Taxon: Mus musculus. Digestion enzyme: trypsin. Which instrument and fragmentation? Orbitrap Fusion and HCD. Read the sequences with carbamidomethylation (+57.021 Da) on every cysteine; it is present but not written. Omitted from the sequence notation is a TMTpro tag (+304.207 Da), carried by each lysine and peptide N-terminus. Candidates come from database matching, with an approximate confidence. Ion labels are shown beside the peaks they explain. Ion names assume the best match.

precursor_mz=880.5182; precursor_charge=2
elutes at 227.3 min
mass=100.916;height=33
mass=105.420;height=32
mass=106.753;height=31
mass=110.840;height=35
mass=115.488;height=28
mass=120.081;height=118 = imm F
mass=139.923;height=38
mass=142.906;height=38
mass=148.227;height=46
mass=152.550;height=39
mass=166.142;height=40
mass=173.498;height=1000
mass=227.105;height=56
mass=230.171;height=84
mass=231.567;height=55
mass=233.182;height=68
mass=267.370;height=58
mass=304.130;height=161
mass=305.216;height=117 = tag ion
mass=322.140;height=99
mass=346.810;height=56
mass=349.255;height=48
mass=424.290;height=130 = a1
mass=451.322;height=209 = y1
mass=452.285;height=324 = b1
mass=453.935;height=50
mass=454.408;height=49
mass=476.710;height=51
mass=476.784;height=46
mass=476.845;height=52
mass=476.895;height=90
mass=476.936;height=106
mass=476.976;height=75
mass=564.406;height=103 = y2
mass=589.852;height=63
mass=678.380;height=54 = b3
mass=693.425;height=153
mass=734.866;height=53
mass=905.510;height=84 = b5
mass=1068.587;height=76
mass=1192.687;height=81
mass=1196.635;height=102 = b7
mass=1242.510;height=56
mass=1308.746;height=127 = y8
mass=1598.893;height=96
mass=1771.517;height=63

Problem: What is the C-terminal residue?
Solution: Lysine, i.e. K.

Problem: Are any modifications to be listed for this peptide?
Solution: No, none.

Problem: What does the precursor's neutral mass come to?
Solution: Multiplying (m/z − 1.00728) by 2 gives a neutral mass of 1759.022 Da.

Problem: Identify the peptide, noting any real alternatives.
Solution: FPELNYQLK (99%)

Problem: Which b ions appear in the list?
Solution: b1, b3, b5 and b7.

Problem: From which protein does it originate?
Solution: Signal transducer and activator of transcription 3 (Stat3, P42227), residues 355 to 363.

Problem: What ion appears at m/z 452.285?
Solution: You are looking at b1 at m/z 452.285, which corresponds to the first residue (F), charge 1+.

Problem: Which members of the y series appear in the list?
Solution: y1, y2 and y8.